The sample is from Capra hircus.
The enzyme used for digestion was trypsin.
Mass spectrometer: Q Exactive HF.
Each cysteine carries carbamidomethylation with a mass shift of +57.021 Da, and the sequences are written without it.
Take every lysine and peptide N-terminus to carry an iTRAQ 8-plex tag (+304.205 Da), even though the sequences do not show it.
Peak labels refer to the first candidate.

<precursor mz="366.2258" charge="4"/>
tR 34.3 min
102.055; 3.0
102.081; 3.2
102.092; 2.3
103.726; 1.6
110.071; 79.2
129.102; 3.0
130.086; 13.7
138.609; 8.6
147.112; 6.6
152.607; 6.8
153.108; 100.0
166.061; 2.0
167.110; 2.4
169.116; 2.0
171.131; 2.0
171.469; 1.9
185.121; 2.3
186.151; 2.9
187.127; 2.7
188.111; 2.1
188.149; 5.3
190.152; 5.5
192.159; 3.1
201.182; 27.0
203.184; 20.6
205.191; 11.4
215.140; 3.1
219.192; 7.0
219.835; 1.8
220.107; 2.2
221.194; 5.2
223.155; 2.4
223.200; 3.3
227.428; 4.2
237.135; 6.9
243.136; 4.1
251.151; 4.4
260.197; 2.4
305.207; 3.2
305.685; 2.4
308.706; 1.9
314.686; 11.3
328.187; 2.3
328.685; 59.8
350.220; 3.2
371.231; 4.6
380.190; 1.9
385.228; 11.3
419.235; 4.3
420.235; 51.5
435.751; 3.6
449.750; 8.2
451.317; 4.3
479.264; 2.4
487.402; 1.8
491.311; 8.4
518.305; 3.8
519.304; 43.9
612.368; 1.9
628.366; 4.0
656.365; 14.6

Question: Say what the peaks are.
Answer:
- 110.071: imm. H
- 328.685: b3++
- 420.235: b1+
- 519.304: b2+
- 656.365: b3+
- 385.228: b4++
- 491.311: a2+
- 449.750: b5++
- 237.135: internal VH
- 251.151: internal HL
- 451.317: y1+
- 628.366: a3+
- 350.220: internal VHL
- 102.055: imm. E
- 223.155: internal HL-CO
- 380.190: internal HLE

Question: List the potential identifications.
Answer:
1. DVHLEIK	95%

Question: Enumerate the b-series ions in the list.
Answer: b1, b2, b3, b4 and b5.

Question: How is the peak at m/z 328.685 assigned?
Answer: m/z 328.685 represents b3++, namely the first 3 residues (DVH), charge 2+.

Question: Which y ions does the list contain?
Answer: y1.

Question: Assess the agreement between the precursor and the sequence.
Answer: The m/z calculates to 366.2276, so the error is -4.9 ppm.